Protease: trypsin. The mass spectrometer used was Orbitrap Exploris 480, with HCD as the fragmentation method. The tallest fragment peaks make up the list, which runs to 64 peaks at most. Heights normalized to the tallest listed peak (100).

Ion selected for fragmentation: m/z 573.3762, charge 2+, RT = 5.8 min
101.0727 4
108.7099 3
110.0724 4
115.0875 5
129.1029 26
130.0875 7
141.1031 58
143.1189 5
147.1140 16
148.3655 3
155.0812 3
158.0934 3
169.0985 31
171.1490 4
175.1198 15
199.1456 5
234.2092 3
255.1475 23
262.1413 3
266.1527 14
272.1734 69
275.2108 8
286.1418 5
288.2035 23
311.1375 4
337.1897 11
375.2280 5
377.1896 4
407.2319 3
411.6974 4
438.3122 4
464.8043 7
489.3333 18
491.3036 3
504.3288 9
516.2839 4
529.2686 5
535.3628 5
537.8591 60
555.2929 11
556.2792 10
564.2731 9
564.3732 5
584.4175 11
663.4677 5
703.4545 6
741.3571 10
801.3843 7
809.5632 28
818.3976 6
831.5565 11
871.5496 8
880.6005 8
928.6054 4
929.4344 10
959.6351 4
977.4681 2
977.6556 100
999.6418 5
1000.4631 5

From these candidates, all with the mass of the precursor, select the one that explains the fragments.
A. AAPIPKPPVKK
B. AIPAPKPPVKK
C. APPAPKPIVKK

Answer: C

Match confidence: confident, 99%
Matched peaks:
ion	m/z
y(1)-H2O	129.1029
y(1)-NH3	130.0875
a(2)	141.1031
y(1)	147.1140
b(2)	169.0985
b(3)	266.1527
y(2)	275.2108
b(4)	337.1897
int(KPIV)	438.3122
y(9)++	489.3333
int(PPAPK)	491.3036
int(PKPIV)	535.3628
y(10)++	537.8591
precursor-H2O++	564.3732
y(5)	584.4175
y(7)	809.5632
b(9)	871.5496
y(8)	880.6005
y(9)	977.6556
b(10)	999.6418